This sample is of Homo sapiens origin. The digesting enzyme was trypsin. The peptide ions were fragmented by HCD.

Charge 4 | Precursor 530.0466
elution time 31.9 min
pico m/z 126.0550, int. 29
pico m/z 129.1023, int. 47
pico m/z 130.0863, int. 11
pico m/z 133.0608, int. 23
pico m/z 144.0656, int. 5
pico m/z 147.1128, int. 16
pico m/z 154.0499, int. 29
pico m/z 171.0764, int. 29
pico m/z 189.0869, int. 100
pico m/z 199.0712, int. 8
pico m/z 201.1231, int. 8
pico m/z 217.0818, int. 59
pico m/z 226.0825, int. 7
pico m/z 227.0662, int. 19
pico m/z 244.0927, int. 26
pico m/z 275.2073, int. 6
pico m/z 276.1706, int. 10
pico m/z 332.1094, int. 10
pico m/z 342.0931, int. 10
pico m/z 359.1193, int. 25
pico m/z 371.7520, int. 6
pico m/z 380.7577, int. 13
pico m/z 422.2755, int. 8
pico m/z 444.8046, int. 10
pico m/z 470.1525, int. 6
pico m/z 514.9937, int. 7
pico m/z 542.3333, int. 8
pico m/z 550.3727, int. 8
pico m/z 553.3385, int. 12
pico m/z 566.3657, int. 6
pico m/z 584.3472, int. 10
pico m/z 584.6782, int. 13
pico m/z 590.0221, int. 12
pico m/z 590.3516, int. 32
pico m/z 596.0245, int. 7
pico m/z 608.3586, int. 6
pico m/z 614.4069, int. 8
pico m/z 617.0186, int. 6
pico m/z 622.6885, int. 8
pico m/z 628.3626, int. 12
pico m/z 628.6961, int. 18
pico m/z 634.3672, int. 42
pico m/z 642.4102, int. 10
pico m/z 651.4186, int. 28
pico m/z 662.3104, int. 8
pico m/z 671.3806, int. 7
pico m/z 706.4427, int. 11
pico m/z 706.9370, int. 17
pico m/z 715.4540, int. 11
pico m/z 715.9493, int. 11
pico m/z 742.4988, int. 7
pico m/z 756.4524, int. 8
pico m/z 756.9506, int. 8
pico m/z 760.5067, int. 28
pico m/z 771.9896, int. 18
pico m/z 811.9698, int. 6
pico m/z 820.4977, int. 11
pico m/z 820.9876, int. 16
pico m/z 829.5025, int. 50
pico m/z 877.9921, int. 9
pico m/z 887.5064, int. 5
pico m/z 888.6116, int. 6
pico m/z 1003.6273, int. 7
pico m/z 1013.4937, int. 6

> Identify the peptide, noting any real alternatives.
SEDQDLQGLKDKPLKFKK
Confidence: firm, 99%

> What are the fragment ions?
129.1023: y(1)-H2O; 130.0863: y(1)-NH3; 147.1128: y(1); 189.0869: a(2); 199.0712: b(2)-H2O; 217.0818: b(2); 244.0927: int(DQ); 275.2073: y(2); 276.1706: int(KF); 332.1094: b(3); 359.1193: int(DQD); 380.7577: y(6)++; 422.2755: y(3); 444.8046: y(7)++; 514.9937: y(13)+++; 550.3727: y(4); 553.3385: y(14)+++; 566.3657: y(9)++; 596.0245: y(15)+++; 614.4069: int(PLKFK); 634.3672: y(16)+++; 642.4102: y(11)-H2O++; 651.4186: y(11)++; 706.4427: y(12)-H2O++; 706.9370: y(12)-NH3++; 715.4540: y(12)++; 715.9493: y(12)++ iso1; 760.5067: y(6); 771.9896: y(13)++; 820.4977: y(14)-H2O++; 820.9876: y(14)-NH3++; 829.5025: y(14)++; 1003.6273: y(8)

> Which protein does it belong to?
Methyl-CpG-binding protein 2 (MECP2, P51608), residues 13 to 30.

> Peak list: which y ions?
y1, y2, y3, y4, y6, y7, y8, y9, y11, y12, y13, y14, y15 and y16.

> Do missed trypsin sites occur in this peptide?
missed=3; after K10, K15 and K17.